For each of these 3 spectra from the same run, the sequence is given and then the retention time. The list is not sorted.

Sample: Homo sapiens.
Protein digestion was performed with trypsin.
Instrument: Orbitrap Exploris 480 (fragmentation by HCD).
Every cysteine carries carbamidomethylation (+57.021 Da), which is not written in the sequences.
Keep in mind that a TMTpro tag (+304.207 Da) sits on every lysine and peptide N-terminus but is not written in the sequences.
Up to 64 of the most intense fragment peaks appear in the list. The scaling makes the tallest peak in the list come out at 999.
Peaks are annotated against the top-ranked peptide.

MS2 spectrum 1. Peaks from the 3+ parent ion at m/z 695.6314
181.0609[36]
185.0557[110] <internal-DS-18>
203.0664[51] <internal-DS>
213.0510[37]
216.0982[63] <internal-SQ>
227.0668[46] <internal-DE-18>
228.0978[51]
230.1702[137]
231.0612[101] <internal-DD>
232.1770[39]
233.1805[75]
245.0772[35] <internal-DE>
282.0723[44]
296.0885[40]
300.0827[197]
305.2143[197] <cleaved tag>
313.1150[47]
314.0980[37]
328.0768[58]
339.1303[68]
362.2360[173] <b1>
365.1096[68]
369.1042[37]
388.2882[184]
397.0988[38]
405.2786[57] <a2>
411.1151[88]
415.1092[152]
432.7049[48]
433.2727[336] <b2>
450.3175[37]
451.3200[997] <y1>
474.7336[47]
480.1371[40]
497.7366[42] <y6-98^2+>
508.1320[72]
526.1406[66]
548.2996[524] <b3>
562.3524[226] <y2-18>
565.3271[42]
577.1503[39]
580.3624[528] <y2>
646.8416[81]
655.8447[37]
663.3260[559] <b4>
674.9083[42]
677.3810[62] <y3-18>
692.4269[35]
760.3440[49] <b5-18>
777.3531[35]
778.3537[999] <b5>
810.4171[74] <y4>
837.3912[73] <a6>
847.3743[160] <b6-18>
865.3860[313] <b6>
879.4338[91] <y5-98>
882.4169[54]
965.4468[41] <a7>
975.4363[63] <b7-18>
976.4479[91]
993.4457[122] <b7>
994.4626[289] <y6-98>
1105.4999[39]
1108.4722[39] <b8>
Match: GADDDSQDS(ph)DDEK 0.99
Eluted at 28.2 min

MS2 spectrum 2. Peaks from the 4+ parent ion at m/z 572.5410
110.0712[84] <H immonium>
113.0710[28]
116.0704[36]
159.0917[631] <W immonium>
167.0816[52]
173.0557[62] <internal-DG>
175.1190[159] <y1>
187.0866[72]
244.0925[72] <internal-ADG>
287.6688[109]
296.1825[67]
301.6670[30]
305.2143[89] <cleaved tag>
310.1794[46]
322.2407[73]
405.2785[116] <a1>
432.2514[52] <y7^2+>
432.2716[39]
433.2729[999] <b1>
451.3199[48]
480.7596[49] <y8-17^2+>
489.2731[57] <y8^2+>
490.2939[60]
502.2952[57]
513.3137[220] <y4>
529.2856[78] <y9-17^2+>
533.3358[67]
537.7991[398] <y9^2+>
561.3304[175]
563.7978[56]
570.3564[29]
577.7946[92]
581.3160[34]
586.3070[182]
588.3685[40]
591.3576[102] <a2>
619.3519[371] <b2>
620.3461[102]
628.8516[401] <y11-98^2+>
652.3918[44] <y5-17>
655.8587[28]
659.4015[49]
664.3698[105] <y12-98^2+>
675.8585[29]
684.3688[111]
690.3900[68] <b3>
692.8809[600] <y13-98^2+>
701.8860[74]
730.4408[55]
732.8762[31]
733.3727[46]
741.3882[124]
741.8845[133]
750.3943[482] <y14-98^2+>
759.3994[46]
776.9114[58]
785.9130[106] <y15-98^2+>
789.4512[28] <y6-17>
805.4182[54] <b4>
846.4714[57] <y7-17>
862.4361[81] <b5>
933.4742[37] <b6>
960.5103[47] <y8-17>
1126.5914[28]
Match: QWADGAIS(ph)PNGHRPQLR 0.99
Eluted at 46.7 min

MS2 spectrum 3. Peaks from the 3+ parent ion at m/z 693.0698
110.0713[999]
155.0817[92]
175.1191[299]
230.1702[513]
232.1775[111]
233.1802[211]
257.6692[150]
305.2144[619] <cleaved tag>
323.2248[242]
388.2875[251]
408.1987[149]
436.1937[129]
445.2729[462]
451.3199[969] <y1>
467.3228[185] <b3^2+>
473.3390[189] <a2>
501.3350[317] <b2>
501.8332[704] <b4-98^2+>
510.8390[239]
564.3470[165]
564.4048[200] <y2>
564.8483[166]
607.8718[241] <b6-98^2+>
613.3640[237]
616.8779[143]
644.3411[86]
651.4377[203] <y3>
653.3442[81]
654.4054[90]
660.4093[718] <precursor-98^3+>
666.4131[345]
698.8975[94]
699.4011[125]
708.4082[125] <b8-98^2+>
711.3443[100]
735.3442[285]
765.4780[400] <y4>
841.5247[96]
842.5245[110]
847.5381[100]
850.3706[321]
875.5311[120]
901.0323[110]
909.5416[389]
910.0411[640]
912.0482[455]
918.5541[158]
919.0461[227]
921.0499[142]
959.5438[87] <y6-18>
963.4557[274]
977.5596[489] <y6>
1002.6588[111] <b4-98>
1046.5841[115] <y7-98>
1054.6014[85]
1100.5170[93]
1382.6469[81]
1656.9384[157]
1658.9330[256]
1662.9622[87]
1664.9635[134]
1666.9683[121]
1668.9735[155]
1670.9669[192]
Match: PVKS(ph)PDNSIK 0.99
Eluted at 44.8 min